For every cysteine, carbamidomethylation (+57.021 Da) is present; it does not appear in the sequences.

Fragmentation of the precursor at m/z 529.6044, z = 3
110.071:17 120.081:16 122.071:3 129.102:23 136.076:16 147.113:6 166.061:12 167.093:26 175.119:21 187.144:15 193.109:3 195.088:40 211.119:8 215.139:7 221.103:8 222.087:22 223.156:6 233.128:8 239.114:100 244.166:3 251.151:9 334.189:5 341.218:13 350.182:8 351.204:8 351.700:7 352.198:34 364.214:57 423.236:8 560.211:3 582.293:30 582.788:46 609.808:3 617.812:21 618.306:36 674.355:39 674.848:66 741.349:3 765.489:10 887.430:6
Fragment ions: y1 +R = 175.119 | y5++ = 351.700 | y9++ = 582.788 | y10++ +A = 618.306 | y11++ +L = 674.848 | b2 +TH = 239.114 | b3 +L = 352.198 | b4 +A = 423.236 | y7-NH3 = 887.430 | b2-H2O = 221.103 | b3-H2O = 334.189 | a2 = 211.119 | int. HL-CO = 223.156 | int. HL = 251.151 | imm. H = 110.071 | imm. Y = 136.076
Possible peptides:
1) THLAPYSDELRQ[+0.9840]R - 40%

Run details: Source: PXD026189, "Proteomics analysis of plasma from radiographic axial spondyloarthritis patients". Derived from Homo sapiens. Conditions of this sample: material: depleted plasma; treatment: adalimumab; clinical group: axial spondyloarthritis, responder. Peptides were generated by digestion with trypsin. Instrument | Q Exactive HF.